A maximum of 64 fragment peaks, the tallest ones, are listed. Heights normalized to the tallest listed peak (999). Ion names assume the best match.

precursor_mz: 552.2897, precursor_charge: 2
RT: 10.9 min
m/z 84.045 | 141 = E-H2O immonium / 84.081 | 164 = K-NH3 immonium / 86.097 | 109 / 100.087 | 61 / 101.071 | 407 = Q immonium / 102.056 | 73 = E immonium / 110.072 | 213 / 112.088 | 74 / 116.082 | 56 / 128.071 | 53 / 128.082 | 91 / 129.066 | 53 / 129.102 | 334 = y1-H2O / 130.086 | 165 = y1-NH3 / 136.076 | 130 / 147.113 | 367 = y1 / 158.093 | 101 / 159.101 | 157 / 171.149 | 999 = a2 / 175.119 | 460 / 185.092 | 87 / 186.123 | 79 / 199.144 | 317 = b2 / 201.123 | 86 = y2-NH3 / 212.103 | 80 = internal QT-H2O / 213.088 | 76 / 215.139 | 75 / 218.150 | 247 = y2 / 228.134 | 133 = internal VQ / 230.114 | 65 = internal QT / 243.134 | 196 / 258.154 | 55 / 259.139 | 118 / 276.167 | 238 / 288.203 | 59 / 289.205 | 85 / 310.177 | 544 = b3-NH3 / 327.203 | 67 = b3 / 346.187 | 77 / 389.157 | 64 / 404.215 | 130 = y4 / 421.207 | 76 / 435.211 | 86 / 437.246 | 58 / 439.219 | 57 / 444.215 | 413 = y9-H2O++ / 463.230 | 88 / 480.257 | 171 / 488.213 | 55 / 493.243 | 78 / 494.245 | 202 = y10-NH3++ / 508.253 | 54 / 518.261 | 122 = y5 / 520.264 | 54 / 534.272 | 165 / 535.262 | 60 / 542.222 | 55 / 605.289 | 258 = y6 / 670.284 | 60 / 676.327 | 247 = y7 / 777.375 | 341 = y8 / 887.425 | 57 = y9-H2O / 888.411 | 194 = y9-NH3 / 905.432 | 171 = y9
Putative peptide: VVQTASNGEAK
Assignment confidence: 99%
Lower-ranked matches: none in contention
Modifications: none
Chemical formula: C45H78N14O18
Precursor mass error: +2.7 ppm
Intensity explained: 62%
Backbone bonds with an ion: 8 of 10
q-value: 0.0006
Protein match: Uncharacterized protein ZK632.9 (ZK632.9, P34654)
Order not fixed by the main ion series: G8-E9

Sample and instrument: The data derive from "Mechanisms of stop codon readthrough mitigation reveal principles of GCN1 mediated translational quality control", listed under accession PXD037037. The study covers Caenorhabditis elegans and Homo sapiens. Digestion of the proteins employed trypsin. Spectra were recorded on Q Exactive HF using HCD fragmentation.